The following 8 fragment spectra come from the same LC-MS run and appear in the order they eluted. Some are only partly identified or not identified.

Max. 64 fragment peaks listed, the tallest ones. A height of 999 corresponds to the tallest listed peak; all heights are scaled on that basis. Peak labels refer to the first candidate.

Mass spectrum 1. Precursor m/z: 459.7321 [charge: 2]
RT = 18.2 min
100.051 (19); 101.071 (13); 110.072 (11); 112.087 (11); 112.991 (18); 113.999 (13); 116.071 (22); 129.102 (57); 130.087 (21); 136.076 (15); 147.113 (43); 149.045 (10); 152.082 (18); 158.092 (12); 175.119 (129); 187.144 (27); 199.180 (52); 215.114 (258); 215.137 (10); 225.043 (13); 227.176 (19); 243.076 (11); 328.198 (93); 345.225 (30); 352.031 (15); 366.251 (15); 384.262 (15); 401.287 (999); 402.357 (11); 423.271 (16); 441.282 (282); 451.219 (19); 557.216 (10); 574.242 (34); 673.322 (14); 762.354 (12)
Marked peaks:
- y1 +R, 175.119
- y3 +VA, 345.225
- y7, 762.354
- b5, 574.242
- y1-17, 158.092
- y3-17, 328.198
- b5-17, 557.216
- precursor-17^2+, 451.219
- Imm-R-17, 112.087
Potential peptides:
1. RC(cam)AADVAR | good
Bonds covered: 3 of 7
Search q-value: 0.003

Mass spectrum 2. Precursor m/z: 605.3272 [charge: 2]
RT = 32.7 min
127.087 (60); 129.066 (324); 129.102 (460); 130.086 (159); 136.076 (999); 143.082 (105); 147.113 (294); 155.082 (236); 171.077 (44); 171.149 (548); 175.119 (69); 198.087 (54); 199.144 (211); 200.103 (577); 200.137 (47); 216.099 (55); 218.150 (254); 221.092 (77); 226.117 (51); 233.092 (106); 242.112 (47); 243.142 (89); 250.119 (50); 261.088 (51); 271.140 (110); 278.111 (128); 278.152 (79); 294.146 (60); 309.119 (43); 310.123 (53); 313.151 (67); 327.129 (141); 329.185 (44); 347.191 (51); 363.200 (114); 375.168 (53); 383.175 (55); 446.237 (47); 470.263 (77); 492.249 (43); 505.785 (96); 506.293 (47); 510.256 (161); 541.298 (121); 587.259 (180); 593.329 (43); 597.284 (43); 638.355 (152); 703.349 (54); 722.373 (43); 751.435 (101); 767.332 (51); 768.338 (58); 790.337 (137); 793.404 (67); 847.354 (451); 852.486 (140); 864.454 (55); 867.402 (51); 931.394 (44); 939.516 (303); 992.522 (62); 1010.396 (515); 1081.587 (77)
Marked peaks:
- y1 +K, 147.113
- y2 +A, 218.150
- y3 +E, 347.191
- y4 +Y, 510.256
- y5 +K, 638.355
- y6 +I, 751.435
- y7 +T, 852.486
- y8 +S, 939.516
- y8^2+, 470.263
- y9^2+ +A, 505.785
- y10 +A, 1081.587
- y10^2+, 541.298
- b2 +GA, 129.066
- b3 +A, 200.103
- b4 +A, 271.140
- y1-18, 129.102
- y1-17, 130.086
- y3-18, 329.185
- y4-18, 492.249
- internal AA, 143.082
- Imm-Y, 136.076
Potential peptides:
1. GAAASTIKYEAK | firm
Bonds covered: 10 of 11
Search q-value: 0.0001

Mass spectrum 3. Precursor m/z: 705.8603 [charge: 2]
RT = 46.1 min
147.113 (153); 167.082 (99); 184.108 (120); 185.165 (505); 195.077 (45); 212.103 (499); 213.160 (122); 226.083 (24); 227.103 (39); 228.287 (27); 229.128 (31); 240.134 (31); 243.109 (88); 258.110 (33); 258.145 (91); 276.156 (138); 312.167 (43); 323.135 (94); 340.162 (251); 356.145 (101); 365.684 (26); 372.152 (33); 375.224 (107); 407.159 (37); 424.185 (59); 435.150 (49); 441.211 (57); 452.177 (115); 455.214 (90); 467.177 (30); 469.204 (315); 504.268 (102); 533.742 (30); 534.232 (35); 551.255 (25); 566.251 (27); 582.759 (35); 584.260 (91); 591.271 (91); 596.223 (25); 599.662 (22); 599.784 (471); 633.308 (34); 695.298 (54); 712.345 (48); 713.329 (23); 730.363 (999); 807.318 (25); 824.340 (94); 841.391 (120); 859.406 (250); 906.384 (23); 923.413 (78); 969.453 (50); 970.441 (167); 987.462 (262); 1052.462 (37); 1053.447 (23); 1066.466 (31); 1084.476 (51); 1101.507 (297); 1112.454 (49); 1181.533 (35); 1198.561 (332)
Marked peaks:
- y1 +K, 147.113
- y2 +E, 276.156
- y3 +V, 375.224
- y4 +E, 504.268
- y5 +E, 633.308
- y6 +P, 730.363
- y6^2+, 365.684
- y7 +E, 859.406
- y8 +Q, 987.462
- y9 +N, 1101.507
- y9^2+, 551.255
- y10 +P, 1198.561
- y10^2+, 599.784
- b2 +LV, 213.160
- y2-18, 258.145
- y6-18, 712.345
- y7-18, 841.391
- y8-18, 969.453
- y8-17, 970.441
- y9-17, 1084.476
- y10-17, 1181.533
- y10-17^2+, 591.271
- a2, 185.165
- internal PN-28, 184.108
- internal PN, 212.103
- internal EP, 227.103
- internal NQ, 243.109
- internal QE, 258.110
- internal PNQ, 340.162
- internal EPE, 356.145
- internal NQE, 372.152
- internal PEEV, 455.214
- internal PNQE, 469.204
- internal PEEVE, 584.260
- internal PNQEPE, 695.298
Potential peptides:
1. LVPNQEPEEVEK | firm
Bonds covered: 10 of 11
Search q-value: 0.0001

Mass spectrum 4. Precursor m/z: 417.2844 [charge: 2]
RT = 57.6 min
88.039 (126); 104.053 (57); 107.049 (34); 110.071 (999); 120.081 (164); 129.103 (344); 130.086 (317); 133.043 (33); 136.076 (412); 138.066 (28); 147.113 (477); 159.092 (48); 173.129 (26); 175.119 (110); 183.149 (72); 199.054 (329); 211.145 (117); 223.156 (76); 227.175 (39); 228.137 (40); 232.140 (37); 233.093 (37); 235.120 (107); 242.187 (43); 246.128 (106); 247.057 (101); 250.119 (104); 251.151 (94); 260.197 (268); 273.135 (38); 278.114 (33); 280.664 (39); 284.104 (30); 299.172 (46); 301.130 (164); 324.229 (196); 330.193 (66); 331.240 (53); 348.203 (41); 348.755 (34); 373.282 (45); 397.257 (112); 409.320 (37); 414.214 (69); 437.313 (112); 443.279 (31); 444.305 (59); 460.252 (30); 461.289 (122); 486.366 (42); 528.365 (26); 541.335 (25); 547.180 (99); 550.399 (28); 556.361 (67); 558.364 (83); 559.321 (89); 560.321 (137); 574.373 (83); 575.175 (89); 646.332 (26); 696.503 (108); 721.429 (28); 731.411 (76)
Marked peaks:
- y1 +K, 147.113
- y2 +L, 260.197
- y3 +I, 373.282
- y4 +I, 486.366
- y6 +PI, 696.503
- y6^2+, 348.755
- b2 +HP, 235.120
- b3 +I, 348.203
- b4 +I, 461.289
- b5 +I, 574.373
- y1-18, 129.103
- y1-17, 130.086
- y2-18, 242.187
- b3-18, 330.193
- b4-18, 443.279
- b5-18, 556.361
- internal PII, 324.229
- internal PIII, 437.313
- internal PIIIL, 550.399
- Imm-H, 110.071
Potential peptides:
1. HPIIILK | firm
Bonds covered: 6 of 6
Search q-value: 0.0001

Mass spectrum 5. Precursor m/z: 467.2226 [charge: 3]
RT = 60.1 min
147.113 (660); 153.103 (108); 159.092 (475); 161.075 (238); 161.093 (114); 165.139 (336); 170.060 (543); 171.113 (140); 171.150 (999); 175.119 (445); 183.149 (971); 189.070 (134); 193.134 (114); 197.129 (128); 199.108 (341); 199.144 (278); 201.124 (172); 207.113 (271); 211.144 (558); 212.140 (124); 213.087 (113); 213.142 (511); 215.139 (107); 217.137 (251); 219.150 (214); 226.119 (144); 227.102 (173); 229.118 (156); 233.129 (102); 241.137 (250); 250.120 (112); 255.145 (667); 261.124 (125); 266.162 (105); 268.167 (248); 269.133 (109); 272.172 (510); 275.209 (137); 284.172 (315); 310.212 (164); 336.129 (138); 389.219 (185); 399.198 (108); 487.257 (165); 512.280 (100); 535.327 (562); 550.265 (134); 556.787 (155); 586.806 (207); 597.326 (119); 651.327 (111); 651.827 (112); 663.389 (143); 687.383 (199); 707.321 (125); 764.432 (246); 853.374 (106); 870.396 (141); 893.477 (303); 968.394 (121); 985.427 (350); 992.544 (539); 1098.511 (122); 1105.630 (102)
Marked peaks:
- y1 +K, 147.113
- y2 +H, 284.172
- y3 +D, 399.198
- y4 +L, 512.280
- y7 +NDE, 870.396
- y8 +D, 985.427
- y9 +I, 1098.511
- b2 +LG, 171.113
- y2-18, 266.162
- y7-17, 853.374
- y8-17, 968.394
- b2-18, 153.103
Potential peptides:
1. LGMIDNDELDHK | good
Bonds covered: 8 of 11
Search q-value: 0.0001
Probable second peptide in the scan: VVPIVETGAPYKK, charge 3, m/z 467.61; its peaks: b2 199.144, y2 275.209, y4 535.327, y7 764.432, y8 893.477, y9 992.544, y10 1105.630

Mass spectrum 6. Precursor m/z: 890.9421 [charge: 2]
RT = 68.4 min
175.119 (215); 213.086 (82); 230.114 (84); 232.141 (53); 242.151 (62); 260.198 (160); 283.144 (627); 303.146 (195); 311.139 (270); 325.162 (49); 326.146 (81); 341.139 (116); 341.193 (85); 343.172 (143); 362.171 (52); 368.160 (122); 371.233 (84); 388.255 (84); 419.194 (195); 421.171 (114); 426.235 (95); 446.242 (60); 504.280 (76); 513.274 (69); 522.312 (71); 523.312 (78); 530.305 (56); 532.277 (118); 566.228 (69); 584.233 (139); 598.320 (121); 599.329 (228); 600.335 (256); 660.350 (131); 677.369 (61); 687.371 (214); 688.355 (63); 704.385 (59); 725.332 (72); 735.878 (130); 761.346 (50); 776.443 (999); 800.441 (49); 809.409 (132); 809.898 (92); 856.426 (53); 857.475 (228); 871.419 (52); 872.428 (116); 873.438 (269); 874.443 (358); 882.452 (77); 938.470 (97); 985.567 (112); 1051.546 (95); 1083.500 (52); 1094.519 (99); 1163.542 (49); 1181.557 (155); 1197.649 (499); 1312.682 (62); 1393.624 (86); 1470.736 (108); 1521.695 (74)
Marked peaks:
- y2 +IK, 260.198
- y3 +Q, 388.255
- y5 +PD, 600.335
- y6 +S, 687.371
- y7 +L, 800.441
- y8 +G, 857.475
- y9 +K, 985.567
- y11 +PD, 1197.649
- y11^2+, 599.329
- y12 +D, 1312.682
- y14 +GT, 1470.736
- y14^2+, 735.878
- y15^2+ +F, 809.409
- b2 +YF, 311.139
- b3 +G, 368.160
- b5 +TD, 584.233
- b10, 1094.519
- b11 +S, 1181.557
- b13 +PD, 1393.624
- b14 +Q, 1521.695
- b14^2+, 761.346
- y3-17, 371.233
- b5-18, 566.228
- b11-18, 1163.542
- a2, 283.144
- internal DP, 213.086
- internal QI, 242.151
- internal FGTD, 421.171
- internal PDKGLS, 598.320
Potential peptides:
1. YFGTDPDKGLSPDQIK | firm
Bonds covered: 12 of 15
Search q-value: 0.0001

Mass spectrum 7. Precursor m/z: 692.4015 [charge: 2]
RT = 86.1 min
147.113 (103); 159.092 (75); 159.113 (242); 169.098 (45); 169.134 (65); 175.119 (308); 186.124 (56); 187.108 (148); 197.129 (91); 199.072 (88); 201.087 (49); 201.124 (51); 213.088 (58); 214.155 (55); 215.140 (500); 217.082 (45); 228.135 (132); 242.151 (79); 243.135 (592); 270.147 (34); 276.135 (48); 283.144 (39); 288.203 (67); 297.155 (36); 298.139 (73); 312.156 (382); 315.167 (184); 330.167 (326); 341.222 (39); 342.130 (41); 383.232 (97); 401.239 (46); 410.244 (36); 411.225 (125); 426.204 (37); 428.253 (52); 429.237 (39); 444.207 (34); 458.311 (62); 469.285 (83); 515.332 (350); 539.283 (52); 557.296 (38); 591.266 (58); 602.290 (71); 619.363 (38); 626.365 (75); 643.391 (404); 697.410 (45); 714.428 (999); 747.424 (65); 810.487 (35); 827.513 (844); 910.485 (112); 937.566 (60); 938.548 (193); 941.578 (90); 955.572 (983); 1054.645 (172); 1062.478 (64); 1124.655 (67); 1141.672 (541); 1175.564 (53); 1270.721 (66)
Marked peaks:
- y1 +R, 175.119
- y2 +L, 288.203
- y4 +GL, 458.311
- y5 +G, 515.332
- y6 +Q, 643.391
- y7 +A, 714.428
- y8 +L, 827.513
- y9 +Q, 955.572
- y10 +V, 1054.645
- y11 +S, 1141.672
- y12 +E, 1270.721
- b2 +LE, 243.135
- b3 +S, 330.167
- b4 +V, 429.237
- b5 +Q, 557.296
- y6-17, 626.365
- y8-17, 810.487
- y9-17, 938.548
- y11-17, 1124.655
- b3-18, 312.156
- b4-18, 411.225
- b5-18, 539.283
- a2, 215.140
- a4, 401.239
- internal SV-28, 159.113
- internal SV-18, 169.098
- internal SV, 187.108
- internal ES-18, 199.072
- internal QL-28, 214.155
- internal ES, 217.082
- internal VQ, 228.135
- internal QL, 242.151
- internal SVQ-18, 297.155
- internal SVQ, 315.167
- internal VQL, 341.222
- internal SVQL, 428.253
- internal ESVQ, 444.207
Potential peptides:
1. LESVQLAQGGLLR | firm
Bonds covered: 11 of 12
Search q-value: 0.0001

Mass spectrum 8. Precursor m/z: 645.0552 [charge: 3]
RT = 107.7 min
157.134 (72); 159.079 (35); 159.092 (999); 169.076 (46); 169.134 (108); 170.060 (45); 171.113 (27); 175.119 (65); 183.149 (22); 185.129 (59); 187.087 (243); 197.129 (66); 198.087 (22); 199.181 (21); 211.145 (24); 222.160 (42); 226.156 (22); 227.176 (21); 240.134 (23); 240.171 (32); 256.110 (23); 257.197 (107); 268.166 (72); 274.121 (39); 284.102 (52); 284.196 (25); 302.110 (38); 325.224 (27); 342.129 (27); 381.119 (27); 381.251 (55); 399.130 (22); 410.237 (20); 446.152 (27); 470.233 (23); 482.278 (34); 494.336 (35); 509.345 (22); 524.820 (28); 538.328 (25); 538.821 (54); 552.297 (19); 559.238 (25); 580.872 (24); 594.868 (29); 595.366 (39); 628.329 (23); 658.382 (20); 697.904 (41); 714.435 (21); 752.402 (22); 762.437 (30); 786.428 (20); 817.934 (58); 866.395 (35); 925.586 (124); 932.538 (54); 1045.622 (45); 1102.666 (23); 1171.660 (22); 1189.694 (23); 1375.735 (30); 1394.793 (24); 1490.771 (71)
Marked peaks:
- y1 +R, 175.119
- y8, 925.586
- y12, 1394.793
- y12^2+, 697.904
- b2 +AL, 185.129
- a2, 157.134
Potential peptides:
1. ALLGLAPDEKPVLSQILR | tentative

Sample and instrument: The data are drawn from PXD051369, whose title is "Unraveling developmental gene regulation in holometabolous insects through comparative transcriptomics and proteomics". Species sampled: Bombyx mori. Conditions of this sample: material: whole animal; time: egg, freshly laid (white); stage: egg. Digestion was done with trypsin. How were the spectra acquired? On Orbitrap Exploris 480, using HCD.